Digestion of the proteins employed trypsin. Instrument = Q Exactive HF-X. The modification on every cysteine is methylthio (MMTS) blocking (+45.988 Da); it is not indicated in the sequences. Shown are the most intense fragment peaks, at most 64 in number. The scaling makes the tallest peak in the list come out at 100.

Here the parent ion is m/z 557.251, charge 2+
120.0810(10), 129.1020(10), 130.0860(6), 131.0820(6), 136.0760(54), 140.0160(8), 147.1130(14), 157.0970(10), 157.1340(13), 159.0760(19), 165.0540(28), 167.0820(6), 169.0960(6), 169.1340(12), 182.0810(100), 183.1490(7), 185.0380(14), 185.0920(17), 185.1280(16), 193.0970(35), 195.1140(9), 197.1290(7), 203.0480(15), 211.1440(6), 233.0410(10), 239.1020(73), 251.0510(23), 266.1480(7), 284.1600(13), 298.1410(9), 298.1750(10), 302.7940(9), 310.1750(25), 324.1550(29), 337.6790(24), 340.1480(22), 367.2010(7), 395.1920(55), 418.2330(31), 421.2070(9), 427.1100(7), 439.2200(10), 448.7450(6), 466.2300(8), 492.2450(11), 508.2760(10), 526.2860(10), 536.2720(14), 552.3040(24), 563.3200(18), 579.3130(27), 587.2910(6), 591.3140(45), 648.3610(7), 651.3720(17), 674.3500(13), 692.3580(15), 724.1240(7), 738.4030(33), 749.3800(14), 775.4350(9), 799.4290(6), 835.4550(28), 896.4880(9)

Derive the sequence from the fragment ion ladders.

Precursor record: m/z 557.251 | charge 2+ | neutral mass 1112.487 Da.

y ladder (C-terminus first), start = water + proton (19.018):
y1 147.1130: +128.0952 = K
y2 310.1750: +163.0620 = Y
y3 439.2200: +129.0450 = E
y4 552.3040: +113.0840 = L/I
y5 651.3720: +99.0680 = V
y6 738.4030: +87.0310 = S
y7 835.4550: +97.0520 = P
Last y ion to MH+: 278.04 = maybe C(+45.99) + E; order not shown

From these steps alone: [278.04]PSVLEYK. Mass does not tell L from I, so L stands for either.

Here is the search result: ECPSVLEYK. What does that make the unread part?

- EC(mmts): calculated 278.039, observed 278.04
The peptide's calculated mass is 1112.488 Da.

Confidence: confident, 99%
Interpreted peaks: {"129.1020": "y1-H2O", "130.0860": "y1-NH3", "136.0760": "immonium Y", "147.1130": "y1", "251.0510": "a2", "266.1480": "internal-PSV-H2O", "284.1600": "internal-PSV", "310.1750": "y2", "418.2330": "y7 2+", "421.2070": "y3-H2O", "439.2200": "y3", "526.2860": "internal-PSVLE", "552.3040": "y4", "651.3720": "y5", "738.4030": "y6", "835.4550": "y7"}